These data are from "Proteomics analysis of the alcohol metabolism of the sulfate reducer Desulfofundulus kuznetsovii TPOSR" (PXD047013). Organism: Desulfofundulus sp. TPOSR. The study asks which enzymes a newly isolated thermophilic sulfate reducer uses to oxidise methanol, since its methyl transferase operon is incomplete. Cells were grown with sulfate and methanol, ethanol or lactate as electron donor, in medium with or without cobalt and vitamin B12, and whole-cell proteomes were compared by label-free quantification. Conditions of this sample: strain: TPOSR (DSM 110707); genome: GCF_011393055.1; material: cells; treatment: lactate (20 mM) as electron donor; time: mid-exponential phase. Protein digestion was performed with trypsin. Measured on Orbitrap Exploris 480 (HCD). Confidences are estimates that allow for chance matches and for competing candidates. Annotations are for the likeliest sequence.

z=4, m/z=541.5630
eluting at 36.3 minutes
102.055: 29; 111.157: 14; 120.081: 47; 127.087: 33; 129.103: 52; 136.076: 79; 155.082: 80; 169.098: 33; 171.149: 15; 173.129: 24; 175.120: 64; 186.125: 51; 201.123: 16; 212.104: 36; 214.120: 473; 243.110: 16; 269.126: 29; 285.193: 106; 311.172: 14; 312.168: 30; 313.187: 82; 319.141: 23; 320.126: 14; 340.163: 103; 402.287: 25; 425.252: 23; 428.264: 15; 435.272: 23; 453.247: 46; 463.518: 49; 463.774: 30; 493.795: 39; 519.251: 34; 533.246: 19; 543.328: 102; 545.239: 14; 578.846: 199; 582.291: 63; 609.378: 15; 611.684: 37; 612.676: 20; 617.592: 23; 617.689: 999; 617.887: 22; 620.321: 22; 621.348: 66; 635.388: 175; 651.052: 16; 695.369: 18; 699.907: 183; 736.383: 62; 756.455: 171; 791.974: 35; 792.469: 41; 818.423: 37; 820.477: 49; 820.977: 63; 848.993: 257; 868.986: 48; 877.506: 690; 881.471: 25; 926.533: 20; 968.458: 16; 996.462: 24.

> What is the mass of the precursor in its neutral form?
It comes to 2162.223 Da, via (m/z − 1.00728) × 4.

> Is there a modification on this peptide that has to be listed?
No modification to report.

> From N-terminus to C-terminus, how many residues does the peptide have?
22 residues long.

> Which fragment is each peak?
ion	m/z
y(1) +R	175.120
y(3) +KV	402.287
y(8)++	493.795
y(9)++ +V	543.328
y(10)++ +A	578.846
y(11)++ +L	635.388
y(12)++ +E	699.907
y(13)++ +L	756.455
y(14)++ +A	791.974
y(15)++ +G	820.477
y(16)++ +G	848.993
y(17)++ +G	877.506
y(18)+++ +P	617.689
b(3) +GGV	214.120
b(4) +V	313.187
b(19)++	881.471
y(17)-NH3++	868.986
a(3)	186.125
a(4)	285.193
internal PG-CO	127.087
internal PG	155.082
internal PGG	212.104
internal GGGA	243.110
internal PGGG	269.126
internal VPGG	311.172
internal PGGGA	340.163
internal PGGGAL	453.247
immonium E	102.055
y(14)++ 13C	792.469
y(15)++ 13C	820.977

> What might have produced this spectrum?
GGVVPGGGALELAVAREVEKVR [confident]